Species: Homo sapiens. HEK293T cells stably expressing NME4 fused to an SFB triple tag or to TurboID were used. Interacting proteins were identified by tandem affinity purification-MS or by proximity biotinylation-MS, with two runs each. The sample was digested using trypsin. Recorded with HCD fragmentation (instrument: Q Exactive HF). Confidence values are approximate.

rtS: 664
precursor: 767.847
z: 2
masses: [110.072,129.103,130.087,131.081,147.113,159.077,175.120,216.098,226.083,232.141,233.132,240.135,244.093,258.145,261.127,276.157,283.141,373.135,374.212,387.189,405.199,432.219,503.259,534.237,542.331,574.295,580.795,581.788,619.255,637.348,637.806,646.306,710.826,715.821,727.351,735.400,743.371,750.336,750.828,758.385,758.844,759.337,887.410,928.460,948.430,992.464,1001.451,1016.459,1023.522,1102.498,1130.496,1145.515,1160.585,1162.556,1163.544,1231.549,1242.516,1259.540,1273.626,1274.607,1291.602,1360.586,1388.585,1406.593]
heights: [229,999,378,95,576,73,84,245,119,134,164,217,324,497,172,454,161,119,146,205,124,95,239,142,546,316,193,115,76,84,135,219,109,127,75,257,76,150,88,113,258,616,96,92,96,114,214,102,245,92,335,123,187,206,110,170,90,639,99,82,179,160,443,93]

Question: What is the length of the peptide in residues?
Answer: Length: 12 residues.

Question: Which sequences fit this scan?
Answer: NEETLREEEEEK, 0.99

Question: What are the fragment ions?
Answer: 129.103 [y1-H2O], 1259.540 [b10], 759.337 [prec-NH3^2], 147.113 [y1], 258.145 [y2-H2O], 276.157 [y2], 1388.585 [b11], 130.087 [y1-NH3], 1130.496 [b9], 244.093 [b2], 758.844 [prec-H2O^2], 216.098 [a2], 646.306 [y10^2], 1001.451 [b8], 1162.556 [y9], 387.189 [y3-H2O], 1291.602 [y10], 1231.549 [a10], 1360.586 [a11], 534.237 [y4], 405.199 [y3], 226.083 [b2-H2O], 373.135 [b3], 581.788 [y9^2], 710.826 [y11^2], 948.430 [y7], 1102.498 [a9], 1242.516 [b10-NH3], 743.371 [b6]

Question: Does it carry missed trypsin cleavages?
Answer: n = 1; after R6.